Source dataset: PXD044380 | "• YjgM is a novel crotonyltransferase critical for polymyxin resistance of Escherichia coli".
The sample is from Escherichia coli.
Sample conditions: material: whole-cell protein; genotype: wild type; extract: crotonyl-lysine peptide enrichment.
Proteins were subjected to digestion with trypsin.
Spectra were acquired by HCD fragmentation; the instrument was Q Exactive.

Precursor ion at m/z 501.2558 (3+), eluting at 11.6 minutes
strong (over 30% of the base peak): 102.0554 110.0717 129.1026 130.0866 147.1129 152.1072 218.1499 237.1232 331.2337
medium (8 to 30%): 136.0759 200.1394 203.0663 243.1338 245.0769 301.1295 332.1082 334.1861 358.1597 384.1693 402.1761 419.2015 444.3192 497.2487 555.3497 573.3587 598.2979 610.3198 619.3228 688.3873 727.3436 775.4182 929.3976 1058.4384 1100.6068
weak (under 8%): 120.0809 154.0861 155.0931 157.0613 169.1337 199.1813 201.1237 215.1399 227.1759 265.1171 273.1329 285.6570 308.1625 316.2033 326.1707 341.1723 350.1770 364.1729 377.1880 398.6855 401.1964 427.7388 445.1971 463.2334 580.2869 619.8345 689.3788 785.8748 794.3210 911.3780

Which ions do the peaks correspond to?
147.1129 y1; 218.1499 y2; 331.2337 y3; 444.3192 y4; 573.3587 y5; 688.3873 y6; 775.4182 y7; 619.3228 y10^2; 265.1171 b2; 402.1761 b3; 598.2979 b4; 727.3436 b5; 364.1729 b5^2; 929.3976 b7; 1058.4384 b8; 129.1026 y1-18; 130.0866 y1-17; 200.1394 y2-18; 201.1237 y2-17; 555.3497 y5-18; 610.3198 y10-18^2; 384.1693 b3-18; 580.2869 b4-18; 398.6855 b6-18^2; 911.3780 b7-18; 237.1232 a2; 199.1813 int. LI-28; 203.0663 int. SD; 215.1399 int. EL-28; 227.1759 int. LI; 243.1338 int. EL; 245.0769 int. DE; 273.1329 int. YH-28; 301.1295 int. YH; 308.1625 int. K(cr)E-18; 326.1707 int. K(cr)E; 332.1082 int. ESD; 334.1861 int. HK(cr); 358.1597 int. DEL; 497.2487 int. YHK(cr); 102.0554 imm(E); 110.0717 imm(H); 136.0759 imm(Y)

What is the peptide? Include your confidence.
TYHK(cr)ESDELIAK
Confidence: confident, 99%

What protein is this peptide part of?
Triosephosphate isomerase (tpiA, P0A860), residues 100 to 111.

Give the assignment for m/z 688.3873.
m/z 688.3873 is y6: the last 6 residues (DELIAK), charge 1+.

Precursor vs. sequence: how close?
The expected m/z is 501.2560, making the error -0.3 ppm.